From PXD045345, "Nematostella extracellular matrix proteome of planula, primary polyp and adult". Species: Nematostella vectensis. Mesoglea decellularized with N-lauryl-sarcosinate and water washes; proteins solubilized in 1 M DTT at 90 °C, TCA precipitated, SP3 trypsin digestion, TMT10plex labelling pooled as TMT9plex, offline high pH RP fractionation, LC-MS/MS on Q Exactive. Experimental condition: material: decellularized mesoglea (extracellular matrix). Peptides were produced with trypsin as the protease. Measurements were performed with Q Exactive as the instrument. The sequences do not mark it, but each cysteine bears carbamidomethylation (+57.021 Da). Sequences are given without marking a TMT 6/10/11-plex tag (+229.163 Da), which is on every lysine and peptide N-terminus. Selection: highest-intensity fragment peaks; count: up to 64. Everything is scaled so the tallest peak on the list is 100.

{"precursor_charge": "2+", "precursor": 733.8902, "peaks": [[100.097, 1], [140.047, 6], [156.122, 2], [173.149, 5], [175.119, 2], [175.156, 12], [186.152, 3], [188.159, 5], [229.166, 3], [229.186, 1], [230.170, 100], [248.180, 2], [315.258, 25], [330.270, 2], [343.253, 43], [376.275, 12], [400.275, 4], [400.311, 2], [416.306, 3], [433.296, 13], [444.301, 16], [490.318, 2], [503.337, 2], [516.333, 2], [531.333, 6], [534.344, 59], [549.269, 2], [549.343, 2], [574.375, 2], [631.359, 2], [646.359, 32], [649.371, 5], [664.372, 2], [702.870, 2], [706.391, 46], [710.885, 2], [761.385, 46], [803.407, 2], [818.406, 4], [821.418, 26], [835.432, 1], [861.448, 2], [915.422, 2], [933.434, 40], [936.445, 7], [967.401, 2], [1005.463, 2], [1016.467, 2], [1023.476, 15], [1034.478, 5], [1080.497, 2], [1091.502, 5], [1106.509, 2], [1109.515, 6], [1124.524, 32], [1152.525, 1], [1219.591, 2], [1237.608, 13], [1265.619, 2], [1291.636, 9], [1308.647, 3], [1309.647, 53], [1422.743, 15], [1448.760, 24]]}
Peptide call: LTSDDGDTGK - 99%
Calculated monoisotopic mass: 1465.7666 Da
Share of listed intensity explained: 74%
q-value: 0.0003
Source protein: CUB domain-containing protein (NEMVEDRAFT_v1g35615, A7RKX7)
Protein positions: 98-107
Protein's organism: Nematostella vectensis
Precursor neutral mass: 1465.766 Da
Residues whose order the peaks leave open: none
Annotated peaks: [(230.170, "intact tag"), (315.258, "a1"), (343.253, "b1"), (376.275, "y1"), (416.306, "a2"), (433.296, "y2"), (444.301, "b2"), (503.337, "a3"), (516.333, "y3-H2O"), (531.333, "b3"), (534.344, "y3"), (631.359, "y4-H2O"), (646.359, "b4"), (649.371, "y4"), (706.391, "y5"), (761.385, "b5"), (803.407, "y6-H2O"), (818.406, "b6"), (821.418, "y6"), (915.422, "b7-H2O"), (933.434, "b7"), (936.445, "y7"), (1005.463, "y8-H2O"), (1016.467, "b8-H2O"), (1023.476, "y8"), (1034.478, "b8"), (1091.502, "b9"), (1106.509, "y9-H2O"), (1124.524, "y9")]